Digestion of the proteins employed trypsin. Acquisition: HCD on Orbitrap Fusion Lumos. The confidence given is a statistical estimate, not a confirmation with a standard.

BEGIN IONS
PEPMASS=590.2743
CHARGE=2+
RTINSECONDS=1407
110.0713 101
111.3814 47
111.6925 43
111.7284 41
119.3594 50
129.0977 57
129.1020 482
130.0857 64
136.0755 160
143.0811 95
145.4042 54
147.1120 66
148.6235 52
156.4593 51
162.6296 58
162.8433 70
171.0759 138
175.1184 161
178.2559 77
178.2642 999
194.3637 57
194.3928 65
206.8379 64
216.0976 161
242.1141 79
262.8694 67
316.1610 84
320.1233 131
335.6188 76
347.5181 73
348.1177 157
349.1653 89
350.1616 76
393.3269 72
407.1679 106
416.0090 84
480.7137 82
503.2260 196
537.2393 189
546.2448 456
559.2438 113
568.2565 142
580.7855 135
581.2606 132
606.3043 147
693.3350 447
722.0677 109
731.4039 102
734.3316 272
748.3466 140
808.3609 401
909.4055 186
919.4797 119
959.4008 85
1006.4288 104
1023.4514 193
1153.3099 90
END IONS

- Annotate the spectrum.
  a2 at 129.1020, y6 at 693.3350, y7 at 808.3609, y9-H2O++ at 503.2260, y9 at 1023.4514, y8 at 909.4055, y1 at 175.1184, y5 at 606.3043, y9-NH3 at 1006.4288, y2 at 349.1653

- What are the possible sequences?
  {"GVNTDSGSIC(+71.04)R": "90%"}

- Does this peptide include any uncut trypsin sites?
  None.

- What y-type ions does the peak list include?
  y1, y2, y5, y6, y7, y8 and y9.